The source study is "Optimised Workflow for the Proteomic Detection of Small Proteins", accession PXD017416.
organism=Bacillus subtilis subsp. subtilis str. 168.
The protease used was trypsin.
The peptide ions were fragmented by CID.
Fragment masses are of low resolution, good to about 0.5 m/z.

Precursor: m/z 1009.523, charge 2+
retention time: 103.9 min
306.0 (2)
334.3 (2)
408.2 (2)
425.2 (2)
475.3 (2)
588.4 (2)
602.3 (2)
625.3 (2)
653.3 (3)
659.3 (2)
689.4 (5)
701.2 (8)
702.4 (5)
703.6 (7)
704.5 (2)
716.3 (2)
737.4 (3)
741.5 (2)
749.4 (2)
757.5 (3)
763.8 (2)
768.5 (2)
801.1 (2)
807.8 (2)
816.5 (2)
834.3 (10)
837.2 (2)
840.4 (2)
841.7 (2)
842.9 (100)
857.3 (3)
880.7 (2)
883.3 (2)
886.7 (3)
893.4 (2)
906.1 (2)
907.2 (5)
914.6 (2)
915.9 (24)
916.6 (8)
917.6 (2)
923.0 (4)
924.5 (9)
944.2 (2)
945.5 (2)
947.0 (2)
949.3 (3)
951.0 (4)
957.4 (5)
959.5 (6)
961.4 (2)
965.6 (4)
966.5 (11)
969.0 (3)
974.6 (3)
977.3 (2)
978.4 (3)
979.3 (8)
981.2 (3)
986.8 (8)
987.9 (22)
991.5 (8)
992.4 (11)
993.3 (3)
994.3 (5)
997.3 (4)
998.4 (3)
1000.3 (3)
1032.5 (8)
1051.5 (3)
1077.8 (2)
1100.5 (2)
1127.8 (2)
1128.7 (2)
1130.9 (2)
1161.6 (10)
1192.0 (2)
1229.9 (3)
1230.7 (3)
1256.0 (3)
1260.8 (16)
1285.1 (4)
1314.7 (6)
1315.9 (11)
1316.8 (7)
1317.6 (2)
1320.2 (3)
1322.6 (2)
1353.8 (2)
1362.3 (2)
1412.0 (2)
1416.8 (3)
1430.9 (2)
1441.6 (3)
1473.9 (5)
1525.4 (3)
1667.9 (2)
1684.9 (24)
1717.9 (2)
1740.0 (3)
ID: [+57.0215]-LYPNGGVVEDEVTLQSIK
Match probability: 85%
Modified residues: carbamidomethylation on the N-terminus
Elemental formula: C89H144N22O31
Theoretical neutral mass: 2017.0368 Da
Intensity explained: 45%
Cleavages seen: 12 of 17
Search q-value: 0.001
Stretches of unproven order: P3-N4, D10-E11, Q15-K18
Fragment matches:
334.3 → b2
475.3 → y4
588.4 → y5
602.3 → b5
659.3 → b6
689.4 → y6
737.4 → y14++
741.5 → b7-NH3
834.3 → y16-H2O++
840.4 → b8-NH3
842.9 → y16++
915.9 → y17-H2O++ or y17-NH3++
924.5 → y17++
1032.5 → y9
1161.6 → y10
1230.7 → b11
1260.8 → y11
1416.8 → y13
1430.9 → b13
1473.9 → y14
1667.9 → y16-NH3
1684.9 → y16